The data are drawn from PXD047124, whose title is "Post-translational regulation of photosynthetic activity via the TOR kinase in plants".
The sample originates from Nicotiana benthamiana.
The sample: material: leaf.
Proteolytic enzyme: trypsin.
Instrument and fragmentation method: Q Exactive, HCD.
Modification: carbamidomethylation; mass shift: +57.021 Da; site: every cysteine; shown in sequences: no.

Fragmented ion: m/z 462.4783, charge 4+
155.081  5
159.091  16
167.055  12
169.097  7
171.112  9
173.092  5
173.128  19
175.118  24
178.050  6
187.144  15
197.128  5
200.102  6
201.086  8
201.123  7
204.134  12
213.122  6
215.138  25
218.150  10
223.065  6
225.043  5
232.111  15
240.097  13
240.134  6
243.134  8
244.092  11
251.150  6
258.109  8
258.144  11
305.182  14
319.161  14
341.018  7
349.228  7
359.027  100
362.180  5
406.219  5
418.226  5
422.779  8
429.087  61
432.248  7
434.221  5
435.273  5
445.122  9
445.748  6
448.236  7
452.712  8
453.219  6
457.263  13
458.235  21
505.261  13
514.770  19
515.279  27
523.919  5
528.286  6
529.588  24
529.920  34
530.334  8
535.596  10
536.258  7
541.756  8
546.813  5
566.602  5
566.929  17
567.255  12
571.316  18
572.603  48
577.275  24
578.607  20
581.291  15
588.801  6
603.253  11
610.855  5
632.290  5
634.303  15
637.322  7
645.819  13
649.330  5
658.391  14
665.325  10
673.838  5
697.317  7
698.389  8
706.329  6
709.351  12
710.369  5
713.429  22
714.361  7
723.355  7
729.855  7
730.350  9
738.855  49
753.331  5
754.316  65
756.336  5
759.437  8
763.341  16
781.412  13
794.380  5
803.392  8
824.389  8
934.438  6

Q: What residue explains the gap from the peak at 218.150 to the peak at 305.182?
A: A difference of 87.032 is observed; it matches serine (S), residue mass 87.032.

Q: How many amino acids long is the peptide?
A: It has 15 residues.

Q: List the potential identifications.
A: IEQWNREKEEAESAK 99%

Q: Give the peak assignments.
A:
W immonium 159.091
y2-NH3 201.123
a2 215.138
y2 218.150
b2 243.134
y3 305.182
y4 434.221
y5 505.261
y13³⁺ 535.596
y14³⁺ 578.607
y10²⁺ 588.801
y6 634.303
y11²⁺ 645.819
y12-H2O²⁺ 729.855
y12-NH3²⁺ 730.350
y12²⁺ 738.855
y7 763.341
y13-NH3²⁺ 794.380
Likely interfering peptide: AQLHMDGAQIDGK/3 at m/z 461.89, with b2 200.102, y2 204.134, y3 319.161, y4 432.248, b7 753.331, y8 803.392